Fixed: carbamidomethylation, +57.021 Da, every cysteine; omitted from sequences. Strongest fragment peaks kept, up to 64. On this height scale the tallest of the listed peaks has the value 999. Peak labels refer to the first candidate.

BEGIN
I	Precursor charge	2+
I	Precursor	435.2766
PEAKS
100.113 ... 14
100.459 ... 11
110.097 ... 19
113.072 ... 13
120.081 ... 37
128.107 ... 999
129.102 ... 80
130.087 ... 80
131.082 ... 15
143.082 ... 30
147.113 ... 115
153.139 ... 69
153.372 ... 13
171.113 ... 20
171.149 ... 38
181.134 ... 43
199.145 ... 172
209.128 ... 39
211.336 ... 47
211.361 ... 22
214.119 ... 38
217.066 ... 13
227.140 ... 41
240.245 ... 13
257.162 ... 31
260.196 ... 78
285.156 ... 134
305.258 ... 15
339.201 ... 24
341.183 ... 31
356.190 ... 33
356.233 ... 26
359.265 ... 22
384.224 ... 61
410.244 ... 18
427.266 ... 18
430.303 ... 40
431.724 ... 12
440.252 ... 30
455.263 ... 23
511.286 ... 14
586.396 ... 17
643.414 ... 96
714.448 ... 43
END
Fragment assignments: 147.113 -> y1 +K | 260.196 -> y2 +I | 359.265 -> y3 +V | 430.303 -> y4 +A | 586.396 -> y6 +GV | 643.414 -> y7 +G | 714.448 -> y8 +A | 227.140 -> b2 +[Acetyl]-LA | 341.183 -> b4 +GG | 440.252 -> b5 +V | 511.286 -> b6 +A | 129.102 -> y1-H2O | 130.087 -> y1-NH3 | 209.128 -> b2-H2O | 128.107 -> a1 | 199.145 -> a2 | 171.113 -> VA internal | 214.119 -> GGV internal | 285.156 -> AGGV internal
Proposed peptide: [Acetyl]-LAGGVAVIK, probability 90%
Modifications: acetylation on the N-terminus | Molecular formula: C40H72N10O11 | Precursor error: +0.5 ppm | Backbone bonds with an ion: 8 of 8 | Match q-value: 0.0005 | Neutral mass: 868.539 Da | Stretches of unproven order: none

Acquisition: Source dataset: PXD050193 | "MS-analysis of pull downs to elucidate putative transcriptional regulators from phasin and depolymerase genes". The biological source of the sample is Cupriavidus necator H16. Sample details: strain: Re2058/pCB113 (derived from H16); material: promoter pull-down eluate from crude protein extract; medium: mineral salts medium with canola oil and urea; treatment: promoter DNA pull-down. Protein cleavage by trypsin. The instrument used was Q Exactive HF. The peak lists were processed by MaxQuant, which moves fragments of known charge to their 1+ m/z.